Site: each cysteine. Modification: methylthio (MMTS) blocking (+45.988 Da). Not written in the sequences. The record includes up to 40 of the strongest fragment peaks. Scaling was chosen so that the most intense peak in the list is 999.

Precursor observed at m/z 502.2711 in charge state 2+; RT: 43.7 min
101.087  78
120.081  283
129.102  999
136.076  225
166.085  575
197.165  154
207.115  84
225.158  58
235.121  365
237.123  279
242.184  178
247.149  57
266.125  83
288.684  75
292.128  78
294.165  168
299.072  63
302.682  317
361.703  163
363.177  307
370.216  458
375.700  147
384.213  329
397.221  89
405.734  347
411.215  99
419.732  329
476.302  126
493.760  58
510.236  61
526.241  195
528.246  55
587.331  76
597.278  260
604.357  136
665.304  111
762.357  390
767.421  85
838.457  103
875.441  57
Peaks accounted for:
- y1+, 166.085
- y6+, 762.357
- internal PH, 235.121
- b6++, 384.213
- b7++, 419.732
- b5++, 302.682
- internal PHQ, 363.177
- immonium F, 120.081
- y2+, 237.123
- internal PHQYA, 597.278
- immonium Y, 136.076
- internal PHQY, 526.241
- b2+, 242.184
- b5-NH3++, 294.165
- b6-NH3++, 375.700
- b5+, 604.357
- b4+, 476.302
- y5+, 665.304
- b7+, 838.457
- b7-NH3++, 411.215
- b6+, 767.421
- internal HQ, 266.125
- internal QY, 292.128
- b5-NH3+, 587.331
- y4-H2O+, 510.236
- b2-NH3+, 225.158
- p-NH3++, 493.760
- y7+, 875.441
- y4+, 528.246
Putative IDs:
* KLPHQYAF: 0.99
Mods: none
Chemical formula: C49H70N12O11
Theoretical neutral mass: 1002.5287 Da
Bonds covered: 7 of 7
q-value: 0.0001
Protein: Uncharacterized protein (POCTA_138.1.T0090058, A0A8S1SCR8)
Neutral mass: 1002.528 Da
Order not shown by the fragments: none

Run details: Proteolysis: trypsin. Acquisition instrument: LTQ Orbitrap Elite.